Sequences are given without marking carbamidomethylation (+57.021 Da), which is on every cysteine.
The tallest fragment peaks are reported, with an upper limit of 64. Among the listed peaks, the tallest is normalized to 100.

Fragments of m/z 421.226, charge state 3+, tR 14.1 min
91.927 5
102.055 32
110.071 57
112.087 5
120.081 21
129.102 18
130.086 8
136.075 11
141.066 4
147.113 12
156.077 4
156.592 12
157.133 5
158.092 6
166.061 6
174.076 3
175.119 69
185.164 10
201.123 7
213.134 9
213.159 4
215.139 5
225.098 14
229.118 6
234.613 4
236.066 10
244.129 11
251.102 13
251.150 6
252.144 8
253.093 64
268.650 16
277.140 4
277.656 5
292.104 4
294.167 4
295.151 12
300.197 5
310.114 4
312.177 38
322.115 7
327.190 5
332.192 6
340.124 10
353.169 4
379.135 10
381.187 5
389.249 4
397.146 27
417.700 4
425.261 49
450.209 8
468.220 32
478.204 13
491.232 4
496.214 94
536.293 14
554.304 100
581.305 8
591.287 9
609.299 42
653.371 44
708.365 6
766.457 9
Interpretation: DHSGVLVELHR, probability 99%
Modifications: none | Chemical formula: C54H88N18O17 | Calculated mass: 1260.6575 Da | Cleavages seen: 9 of 10 | From protein: Coenzyme F420H(2) oxidase (fpaA, O27404) | Location: 88-98 | Taxon: Methanothermobacter thermautotrophicus
Identified fragments:
91.927 5 ?
102.055 32 Imm-E
110.071 57 Imm-H
112.087 5 Imm-R-NH3
120.081 21 ?
129.102 18 ?
130.086 8 ?
136.075 11 ?
141.066 4 ?
147.113 12 ?
156.077 4 ?
156.592 12 y2++
157.133 5 ?
158.092 6 y1-NH3
166.061 6 ?
174.076 3 ?
175.119 69 y1
185.164 10 VL-CO internal
201.123 7 VE-CO internal
213.134 9 y3++
213.159 4 VL internal
215.139 5 ?
225.098 14 a2
229.118 6 VE internal
234.613 4 ?
236.066 10 ?
244.129 11 SGV internal
251.102 13 ?
251.150 6 LH internal
252.144 8 ?
253.093 64 b2
268.650 16 y4-H2O++
277.140 4 ?
277.656 5 y4++
292.104 4 ?
294.167 4 y2-H2O
295.151 12 y2-NH3
300.197 5 ?
310.114 4 ?
312.177 38 y2
322.115 7 b3-H2O
327.190 5 y5++
332.192 6 ?
340.124 10 b3
353.169 4 ?
379.135 10 b4-H2O
381.187 5 HSGV internal
389.249 4 ?
397.146 27 b4
417.700 4 ?
425.261 49 y3
450.209 8 ?
468.220 32 a5
478.204 13 b5-H2O
491.232 4 ?
496.214 94 b5
536.293 14 y4-H2O
554.304 100 y4
581.305 8 a6
591.287 9 b6-H2O
609.299 42 b6
653.371 44 y5
708.365 6 b7
766.457 9 y6

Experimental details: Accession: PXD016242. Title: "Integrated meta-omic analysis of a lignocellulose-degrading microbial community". The protease used was trypsin. Acquisition details: instrument Q Exactive, fragmentation HCD.